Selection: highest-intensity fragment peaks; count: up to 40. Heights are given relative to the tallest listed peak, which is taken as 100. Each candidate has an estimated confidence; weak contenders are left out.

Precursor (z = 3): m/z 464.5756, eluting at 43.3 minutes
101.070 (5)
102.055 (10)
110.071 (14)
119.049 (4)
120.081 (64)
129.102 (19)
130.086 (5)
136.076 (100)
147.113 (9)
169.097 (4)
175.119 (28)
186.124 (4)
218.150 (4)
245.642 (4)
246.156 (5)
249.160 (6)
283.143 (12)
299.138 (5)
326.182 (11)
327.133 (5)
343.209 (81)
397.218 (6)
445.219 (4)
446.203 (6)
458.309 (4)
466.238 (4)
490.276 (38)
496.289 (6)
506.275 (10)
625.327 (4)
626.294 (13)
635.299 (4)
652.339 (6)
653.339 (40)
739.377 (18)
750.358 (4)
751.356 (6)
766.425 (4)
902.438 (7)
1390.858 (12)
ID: NGKYYLYFPAR
How sure: firm
Lower-ranked matches: none found
Chemical formula: C68H94N16O16 | Precursor mass error: +1.1 ppm | Bond coverage: 6 of 10 | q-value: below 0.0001 | From protein: Xylosidase/arabinosidase (SMACR_06817, A0A8S8ZLJ4) | Position in protein: 90-100 | Taxon: Sordaria macrospora | Order not shown by the fragments: N1-Y5
Fragment annotation:
imm F	120.081
imm Y	136.076
int PA	169.097
y(1)	175.119
int GK	186.124
y(4)^2	245.642
y(2)	246.156
b(3)-NH3	283.143
int YY-CO	299.138
y(3)-NH3	326.182
int YY	327.133
y(3)	343.209
b(4)-H2O	445.219
b(4)-NH3	446.203
y(4)	490.276
b(5)	626.294
y(5)	653.339
b(6)	739.377
y(6)	766.425
b(7)	902.438
Probable second peptide in the scan: KPNGVEYTTIHFFGDK (4+), giving y(1) 147.113, b(4) 397.218, b(5) 496.289, b(6) 625.327, y(6) 750.358

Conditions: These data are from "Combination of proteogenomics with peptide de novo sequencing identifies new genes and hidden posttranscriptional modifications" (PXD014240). Sample from Sordaria macrospora. enzyme=trypsin.